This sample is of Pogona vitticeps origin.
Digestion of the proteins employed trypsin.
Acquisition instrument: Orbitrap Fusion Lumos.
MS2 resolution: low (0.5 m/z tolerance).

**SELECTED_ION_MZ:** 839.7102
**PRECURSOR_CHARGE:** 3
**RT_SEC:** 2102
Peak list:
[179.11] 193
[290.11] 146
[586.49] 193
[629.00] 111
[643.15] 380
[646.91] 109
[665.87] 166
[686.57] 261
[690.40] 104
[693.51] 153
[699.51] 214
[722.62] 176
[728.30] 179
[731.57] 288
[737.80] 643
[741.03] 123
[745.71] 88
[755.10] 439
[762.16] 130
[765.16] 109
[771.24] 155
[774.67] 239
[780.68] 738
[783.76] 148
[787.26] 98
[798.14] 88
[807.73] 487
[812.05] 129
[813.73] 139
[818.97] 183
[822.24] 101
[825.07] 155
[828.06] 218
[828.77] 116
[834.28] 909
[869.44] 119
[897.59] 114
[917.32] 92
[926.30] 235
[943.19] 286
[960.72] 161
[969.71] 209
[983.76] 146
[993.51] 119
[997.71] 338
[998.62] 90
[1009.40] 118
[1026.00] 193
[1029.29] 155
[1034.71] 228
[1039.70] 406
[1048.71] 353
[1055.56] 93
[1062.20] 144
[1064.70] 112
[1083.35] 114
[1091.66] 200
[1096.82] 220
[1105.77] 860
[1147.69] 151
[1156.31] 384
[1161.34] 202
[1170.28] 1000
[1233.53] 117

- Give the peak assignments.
  179.11 y_1 +C[Carbamidomethyl] | 1009.40 y_12 | 1233.53 y_14 +SH | 586.49 b_10^2+ | 686.57 b_12^2+ +LS | 755.10 b_13^2+ +H | 783.76 b_14^2+ +G | 812.05 b_15^2+ +G | 897.59 b_18^2+ +GGG | 926.30 b_19^2+ +G | 969.71 b_20^2+ +S | 646.91 b_20^3+ | 997.71 b_21^2+ +G | 1048.71 b_22^2+ +T | 699.51 b_22^3+ | 1105.77 b_23^2+ +N | 737.80 b_23^3+ | 1170.28 b_24^2+ +E | 780.68 b_24^3+ | 290.11 y_2-18 | 1039.70 b_22-18^2+ | 643.15 b_5 or b_11^2+

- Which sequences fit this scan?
  TDRRNEQTGLLSHGGGGGGSGTNEC[Carbamidomethyl] [99%]